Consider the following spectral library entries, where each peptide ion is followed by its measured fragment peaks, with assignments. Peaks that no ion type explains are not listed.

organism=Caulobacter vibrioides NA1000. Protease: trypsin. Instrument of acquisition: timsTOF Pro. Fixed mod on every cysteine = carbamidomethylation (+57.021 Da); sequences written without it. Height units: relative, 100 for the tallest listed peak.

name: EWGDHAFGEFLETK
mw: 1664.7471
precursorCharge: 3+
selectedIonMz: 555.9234
x: [248.162, 288.133, 298.117, 490.288, 625.235, 637.354, 666.811, 678.253, 766.396, 768.851, 823.415, 825.330, 882.355, 970.478, 1011.395, 1350.638]
I: [11, 22, 16, 25, 23, 37, 26, 19, 27, 21, 52, 12, 38, 18, 34, 100]
annotation: ["y2", "a2", "b2-H2O", "y4", "b5", "y5", "y12-H2O++", "b6-H2O", "y6", "y13++", "y7", "b7-H2O", "b8-H2O", "y8", "b9-H2O", "y12"]
Probability correct: 99%

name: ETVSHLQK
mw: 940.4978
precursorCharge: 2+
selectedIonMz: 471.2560
x: [225.096, 231.097, 251.149, 257.161, 258.146, 263.161, 275.171, 306.153, 306.679, 324.165, 338.182, 379.207, 388.255, 399.187, 425.213, 437.250, 466.240, 508.284, 525.313, 526.260, 536.246, 554.258, 594.338, 595.319, 612.346, 649.330, 711.413, 777.382, 812.462, 941.505]
I: [7, 3, 3, 5, 9, 3, 10, 4, 8, 10, 16, 8, 22, 5, 4, 7, 14, 3, 28, 5, 36, 8, 5, 16, 100, 29, 65, 20, 31, 14]
annotation: ["int. SH", "b2", "int. HL", "y2-H2O", "y2-NH3", "y4++", "y2", "int. VSH-H2O", "y5++", "int. VSH", "int. SHL", "int. HLQ", "y3", "b4-H2O", "int. TVSH", "int. VSHL", "int. SHLQ", "y4-NH3", "y4", "a5", "b5-H2O", "b5", "y5-H2O", "y5-NH3", "y5", "b6-H2O", "y6", "b7-H2O", "y7", "p"]
Probability correct: 99%

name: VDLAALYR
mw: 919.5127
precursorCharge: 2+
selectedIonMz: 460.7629
x: [300.154, 310.175, 321.158, 338.181, 434.237, 451.264, 505.276, 522.305, 576.310, 593.339, 689.397, 706.423, 804.424, 821.450]
I: [1, 1, 9, 13, 6, 8, 2, 33, 1, 100, 1, 68, 5, 51]
annotation: ["int. DLA", "b3-H2O", "y2-NH3", "y2", "y3-NH3", "y3", "y4-NH3", "y4", "y5-NH3", "y5", "y6-NH3", "y6", "y7-NH3", "y7"]
Probability correct: 99%

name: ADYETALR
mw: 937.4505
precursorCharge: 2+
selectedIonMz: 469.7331
x: [265.118, 293.111, 350.130, 359.240, 367.696, 442.275, 460.286, 461.215, 571.319, 589.330, 734.372, 752.395, 867.418]
I: [5, 6, 6, 23, 4, 5, 67, 6, 20, 100, 7, 94, 20]
annotation: ["int. YE-CO", "int. YE", "b3", "y3", "y6-H2O++", "y4-H2O", "y4", "p-NH3++", "y5-H2O", "y5", "y6-H2O", "y6", "y7"]
Probability correct: 99%

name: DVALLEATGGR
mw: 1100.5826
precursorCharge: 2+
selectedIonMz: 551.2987
x: [286.138, 373.185, 390.211, 399.220, 400.224, 461.244, 484.311, 512.301, 542.288, 590.286, 685.357, 703.372, 816.460, 887.493]
I: [67, 7, 36, 14, 25, 41, 7, 9, 8, 100, 8, 96, 49, 56]
annotation: ["b3", "y4-NH3", "y4", "b4", "y8-NH3++", "y5", "a5", "b5", "p-H2O++", "y6", "y7-H2O", "y7", "y8", "y9"]
Probability correct: 99%